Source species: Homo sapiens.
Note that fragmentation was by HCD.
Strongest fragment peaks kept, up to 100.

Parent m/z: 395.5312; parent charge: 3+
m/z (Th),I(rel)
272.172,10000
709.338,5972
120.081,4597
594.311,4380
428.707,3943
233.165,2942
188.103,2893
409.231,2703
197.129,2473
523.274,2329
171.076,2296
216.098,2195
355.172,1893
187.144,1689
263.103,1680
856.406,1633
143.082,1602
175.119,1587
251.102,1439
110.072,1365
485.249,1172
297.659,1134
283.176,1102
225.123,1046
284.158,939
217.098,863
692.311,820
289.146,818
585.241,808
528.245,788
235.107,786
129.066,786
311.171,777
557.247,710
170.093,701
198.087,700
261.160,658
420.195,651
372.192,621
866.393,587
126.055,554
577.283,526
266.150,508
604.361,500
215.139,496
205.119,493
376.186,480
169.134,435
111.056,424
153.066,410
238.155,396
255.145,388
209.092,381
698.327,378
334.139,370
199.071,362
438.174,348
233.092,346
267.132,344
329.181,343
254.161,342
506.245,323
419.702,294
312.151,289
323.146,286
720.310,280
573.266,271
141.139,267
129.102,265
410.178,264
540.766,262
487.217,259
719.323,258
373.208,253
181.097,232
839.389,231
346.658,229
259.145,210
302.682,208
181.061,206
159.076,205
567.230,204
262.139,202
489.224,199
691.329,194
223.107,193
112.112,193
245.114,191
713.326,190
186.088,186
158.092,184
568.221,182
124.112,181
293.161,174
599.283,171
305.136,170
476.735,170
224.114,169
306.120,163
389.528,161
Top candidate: NTLFDANHPR
Estimated confidence: very strong, 99%
Mods: none
Molecular formula: C51H77N17O16
Calculated monoisotopic mass: 1183.5734 Da
Share of listed intensity explained: 73%
Backbone bonds with an ion: 8 of 9
Protein match: Membrane protein FAM174A (FAM174A, Q8TBP5)
Species: Homo sapiens
Matched peaks:
  110.072 imm. H
  120.081 imm. F
  158.092 y(1)-NH3
  175.119 y(1)
  186.088 AN internal
  187.144 TL-CO internal
  188.103 a(2)
  197.129 TL-H2O internal
  198.087 b(2)-H2O
  199.071 b(2)-NH3
  205.119 y(3)^2+
  215.139 TL internal
  216.098 b(2)
  233.165 LF-CO internal
  235.107 FD-CO internal
  254.161 y(2)-H2O
  255.145 y(2)-NH3
  261.160 LF internal
  262.139 y(4)^2+
  263.103 FD internal
  272.172 y(2)
  289.146 y(5)-NH3^2+
  297.659 y(5)^2+
  311.171 b(3)-H2O
  323.146 ANH internal
  329.181 b(3)
  334.139 FDA internal
  346.658 y(6)-NH3^2+
  355.172 y(6)^2+
  376.186 LFD internal
  389.528 precursor-H2O^3+
  409.231 y(3)
  419.702 y(7)-H2O^2+
  420.195 y(7)-NH3^2+
  428.707 y(7)^2+
  438.174 DANH internal
  476.735 y(8)-NH3^2+
  485.249 y(8)^2+
  506.245 y(4)-NH3
  523.274 y(4)
  573.266 b(5)-H2O
  577.283 y(5)-NH3
  594.311 y(5)
  691.329 y(6)-H2O
  692.311 y(6)-NH3
  709.338 y(6)
  856.406 y(7)